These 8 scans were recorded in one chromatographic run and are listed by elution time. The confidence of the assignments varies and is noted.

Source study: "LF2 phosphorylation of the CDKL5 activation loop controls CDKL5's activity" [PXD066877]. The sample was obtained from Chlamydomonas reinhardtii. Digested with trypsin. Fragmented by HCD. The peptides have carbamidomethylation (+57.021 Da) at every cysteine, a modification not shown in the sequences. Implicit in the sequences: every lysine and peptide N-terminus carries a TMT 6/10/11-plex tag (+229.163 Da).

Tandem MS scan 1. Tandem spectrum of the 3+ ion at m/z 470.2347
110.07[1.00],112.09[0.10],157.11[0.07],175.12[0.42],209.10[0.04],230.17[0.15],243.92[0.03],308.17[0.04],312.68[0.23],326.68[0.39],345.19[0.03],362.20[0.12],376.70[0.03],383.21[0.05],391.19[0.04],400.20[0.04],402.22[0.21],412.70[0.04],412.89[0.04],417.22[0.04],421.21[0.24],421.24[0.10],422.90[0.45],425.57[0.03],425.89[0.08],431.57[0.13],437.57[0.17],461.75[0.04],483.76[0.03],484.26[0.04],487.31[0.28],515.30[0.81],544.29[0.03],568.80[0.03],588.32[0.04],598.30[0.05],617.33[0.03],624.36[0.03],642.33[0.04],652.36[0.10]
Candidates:
#1 DGLHAS(+79.97)TSRR - unlikely, 35%
#2 DGLHASTS(+79.97)RR - unlikely, 30%
#3 DGLHAST(+79.97)SRR - unlikely, 30%
Matched peaks for the leading candidate: 110.07 (imm. H) | 112.09 (imm. R-NH3) | 157.11 (y1-H2O) | 175.12 (y1) | 209.10 (int HA) | 230.17 (cleaved tag) | 308.17 (int GLH) | 326.68 (b4++) | 345.19 (b1) | 362.20 (b5++) | 402.22 (b2) | 437.57 (prec-H3PO4+++) | 483.76 (y9-H3PO4++) | 484.26 (y9-H3PO4++ iso1) | 487.31 (a3) | 515.30 (b3) | 568.80 (b9-H3PO4++) | 588.32 (y5-H3PO4) | 624.36 (a4) | 652.36 (b4)

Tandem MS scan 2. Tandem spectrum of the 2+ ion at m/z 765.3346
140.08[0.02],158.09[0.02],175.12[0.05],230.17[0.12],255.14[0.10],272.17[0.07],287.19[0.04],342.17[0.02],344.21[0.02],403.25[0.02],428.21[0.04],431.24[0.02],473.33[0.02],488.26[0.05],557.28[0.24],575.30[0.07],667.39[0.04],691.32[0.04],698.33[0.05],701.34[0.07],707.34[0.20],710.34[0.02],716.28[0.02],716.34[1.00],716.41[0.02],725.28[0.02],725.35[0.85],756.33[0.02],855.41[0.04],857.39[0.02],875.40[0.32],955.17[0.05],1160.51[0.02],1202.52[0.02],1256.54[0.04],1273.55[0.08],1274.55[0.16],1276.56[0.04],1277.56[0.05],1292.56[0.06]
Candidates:
#1 GGSGS(+79.97)PSGGMSSPR - probable, 95%
Matched peaks: 158.09 (y1-NH3) | 175.12 (y1) | 230.17 (cleaved tag) | 255.14 (y2-NH3) | 272.17 (y2) | 287.19 (b1) | 342.17 (y3-NH3) | 344.21 (b2) | 403.25 (a3) | 431.24 (b3) | 488.26 (b4) | 557.28 (b5-H3PO4) | 691.32 (y7) | 716.34 (prec-H3PO4++) | 756.33 (prec-H2O++) | 855.41 (b9-H3PO4) | 857.39 (y9-H2O) | 875.40 (y9) | 1160.51 (b12-H3PO4)

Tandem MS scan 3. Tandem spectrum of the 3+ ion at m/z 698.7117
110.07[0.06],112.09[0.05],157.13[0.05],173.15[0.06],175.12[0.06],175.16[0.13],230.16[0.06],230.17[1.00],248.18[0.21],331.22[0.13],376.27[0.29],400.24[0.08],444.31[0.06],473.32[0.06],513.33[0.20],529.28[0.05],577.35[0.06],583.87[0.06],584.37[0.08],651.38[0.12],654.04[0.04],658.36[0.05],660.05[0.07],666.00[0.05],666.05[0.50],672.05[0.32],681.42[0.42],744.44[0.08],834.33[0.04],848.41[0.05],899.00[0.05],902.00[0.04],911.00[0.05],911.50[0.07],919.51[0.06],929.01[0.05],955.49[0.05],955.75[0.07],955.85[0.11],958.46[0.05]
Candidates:
#1 TS(+79.97)ETAEGAKPAHK - probable, 90%
#2 TSET(+79.97)AEGAKPAHK - unlikely, 10%
Matched peaks for the leading candidate: 110.07 (imm. H) | 230.17 (cleaved tag) | 331.22 (b1) | 376.27 (y1) | 400.24 (b2-H3PO4) | 513.33 (y2) | 529.28 (b3-H3PO4) | 583.87 (y7++) | 584.37 (y3) | 658.36 (b9-H3PO4++) | 666.05 (prec-H3PO4+++) | 681.42 (y4) | 958.46 (b8-H3PO4)

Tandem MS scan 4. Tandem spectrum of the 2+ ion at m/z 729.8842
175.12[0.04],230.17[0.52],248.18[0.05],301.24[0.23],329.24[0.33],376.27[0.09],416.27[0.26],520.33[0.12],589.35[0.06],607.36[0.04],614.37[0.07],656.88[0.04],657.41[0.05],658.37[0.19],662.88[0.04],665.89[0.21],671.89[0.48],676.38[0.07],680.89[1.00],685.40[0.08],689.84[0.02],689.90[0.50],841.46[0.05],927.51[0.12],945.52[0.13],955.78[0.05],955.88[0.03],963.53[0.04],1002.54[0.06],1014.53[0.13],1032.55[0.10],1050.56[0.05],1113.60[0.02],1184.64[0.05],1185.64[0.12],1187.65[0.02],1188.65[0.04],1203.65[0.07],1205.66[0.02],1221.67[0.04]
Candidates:
#1 VSPTAS(+79.97)SGSK - likely, 75%
#2 VSPTASS(+79.97)GSK - unlikely, 20%
Matched peaks for the leading candidate: 230.17 (cleaved tag) | 301.24 (a1) | 329.24 (b1) | 376.27 (y1) | 416.27 (b2) | 520.33 (y3) | 589.35 (y4-H2O) | 607.36 (y4) | 614.37 (b4) | 657.41 (a5) | 676.38 (y5-H3PO4) | 680.89 (prec-H3PO4++) | 685.40 (b5) | 841.46 (b7-H3PO4) | 945.52 (y8-H3PO4) | 1032.55 (y9-H3PO4)

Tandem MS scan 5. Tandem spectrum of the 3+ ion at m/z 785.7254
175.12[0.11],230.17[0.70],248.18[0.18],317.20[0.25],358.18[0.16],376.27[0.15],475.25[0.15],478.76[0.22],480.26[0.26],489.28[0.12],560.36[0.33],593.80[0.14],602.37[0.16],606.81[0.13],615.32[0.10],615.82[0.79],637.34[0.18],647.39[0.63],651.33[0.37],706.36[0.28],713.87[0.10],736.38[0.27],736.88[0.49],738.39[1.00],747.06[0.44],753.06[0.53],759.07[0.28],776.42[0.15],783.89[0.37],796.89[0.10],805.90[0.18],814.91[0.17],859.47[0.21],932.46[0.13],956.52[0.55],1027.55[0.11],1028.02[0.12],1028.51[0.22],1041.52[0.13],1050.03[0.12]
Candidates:
#1 SYPESRPTT(+79.97)APPDSPSK - possible, 60%
#2 SYPESRPT(+79.97)TAPPDSPSK - unlikely, 35%
Matched peaks for the leading candidate: 230.17 (cleaved tag) | 317.20 (b1) | 376.27 (y1) | 475.25 (b6++) | 478.76 (y7++) | 480.26 (b2) | 560.36 (y3) | 615.82 (b9-H3PO4++) | 647.39 (y4) | 651.33 (b10-H3PO4++) | 706.36 (b4) | 753.06 (prec-H3PO4+++) | 776.42 (y13-H3PO4++) | 805.90 (b13-H3PO4++) | 859.47 (y6) | 932.46 (b6-NH3) | 956.52 (y7) | 1027.55 (y8)

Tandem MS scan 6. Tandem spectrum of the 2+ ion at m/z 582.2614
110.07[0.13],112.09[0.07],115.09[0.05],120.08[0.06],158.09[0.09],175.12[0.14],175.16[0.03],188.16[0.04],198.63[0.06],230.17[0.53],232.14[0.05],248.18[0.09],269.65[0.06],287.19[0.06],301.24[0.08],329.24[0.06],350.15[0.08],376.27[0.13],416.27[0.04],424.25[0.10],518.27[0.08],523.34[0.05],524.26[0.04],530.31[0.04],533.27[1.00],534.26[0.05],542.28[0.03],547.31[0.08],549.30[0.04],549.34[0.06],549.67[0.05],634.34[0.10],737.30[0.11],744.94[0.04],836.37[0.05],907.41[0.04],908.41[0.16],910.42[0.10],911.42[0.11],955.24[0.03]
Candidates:
#1 VSMSMS(+79.97)GR - probable, 95%
#2 VSMS(+79.97)MSGR - unlikely, 5%
Matched peaks for the leading candidate: 112.09 (imm. R-NH3) | 158.09 (y1-NH3) | 175.12 (y1) | 230.17 (cleaved tag) | 232.14 (y2) | 301.24 (a1) | 329.24 (b1) | 416.27 (b2) | 533.27 (prec-H3PO4++) | 547.31 (b3) | 634.34 (b4) | 737.30 (y7-H3PO4)

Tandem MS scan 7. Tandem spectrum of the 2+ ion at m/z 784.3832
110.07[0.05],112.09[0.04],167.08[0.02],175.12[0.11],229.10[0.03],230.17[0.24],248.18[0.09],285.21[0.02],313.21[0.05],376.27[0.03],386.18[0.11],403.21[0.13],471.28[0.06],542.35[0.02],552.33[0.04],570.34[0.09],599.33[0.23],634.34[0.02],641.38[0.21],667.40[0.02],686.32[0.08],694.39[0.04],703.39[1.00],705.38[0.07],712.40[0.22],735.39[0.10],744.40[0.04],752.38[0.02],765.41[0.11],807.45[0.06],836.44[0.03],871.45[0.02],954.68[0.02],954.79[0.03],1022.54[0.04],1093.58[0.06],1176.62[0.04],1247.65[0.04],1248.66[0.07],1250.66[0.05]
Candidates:
#1 M(+15.99)ASVAPS(+79.97)PVPMR - confident, 99%
Matched peaks: 112.09 (imm. R-NH3) | 175.12 (y1) | 230.17 (cleaved tag) | 386.18 (y3-NH3) | 403.21 (y3) | 471.28 (b3-CH4SO) | 570.34 (b4-CH4SO) | 599.33 (y5) | 634.34 (b4) | 641.38 (b5-CH4SO) | 705.38 (b5) | 735.39 (prec-H3PO4++) | 752.38 (prec-CH4SO++) | 765.41 (y7-H3PO4) | 836.44 (y8-H3PO4) | 871.45 (b7-H3PO4) | 1022.54 (y10-H3PO4) | 1093.58 (y11-H3PO4)

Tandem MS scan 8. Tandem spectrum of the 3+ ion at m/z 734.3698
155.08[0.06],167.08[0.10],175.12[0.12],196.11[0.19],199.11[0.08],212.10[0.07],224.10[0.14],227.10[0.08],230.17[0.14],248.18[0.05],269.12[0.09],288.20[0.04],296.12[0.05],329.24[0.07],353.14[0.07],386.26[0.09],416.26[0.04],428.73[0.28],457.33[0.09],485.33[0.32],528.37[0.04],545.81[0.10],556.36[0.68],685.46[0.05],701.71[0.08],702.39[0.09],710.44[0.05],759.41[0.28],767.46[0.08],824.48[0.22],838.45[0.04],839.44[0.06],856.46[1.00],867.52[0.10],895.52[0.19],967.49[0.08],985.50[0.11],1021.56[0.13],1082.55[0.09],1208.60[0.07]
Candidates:
#1 VGVAPGGGAGS(+79.97)PEPGGTQQLR - confident, 99%
Matched peaks: 155.08 (int PG) | 175.12 (y1) | 199.11 (int PE-CO) | 212.10 (int PGG) | 227.10 (int PE) | 230.17 (cleaved tag) | 269.12 (int PGGG) | 288.20 (y2) | 329.24 (b1) | 386.26 (b2) | 416.26 (y3) | 428.73 (y8++) | 457.33 (a3) | 485.33 (b3) | 528.37 (a4) | 556.36 (b4) | 701.71 (prec-H3PO4+++) | 702.39 (y6) | 710.44 (b6) | 759.41 (y7) | 767.46 (b7) | 824.48 (b8) | 838.45 (y8-H2O) | 839.44 (y8-NH3) | 856.46 (y8) | 867.52 (a9) | 895.52 (b9) | 967.49 (y9-H2O) | 985.50 (y9) | 1021.56 (b11-H3PO4) | 1082.55 (y10) | 1208.60 (y12-H3PO4)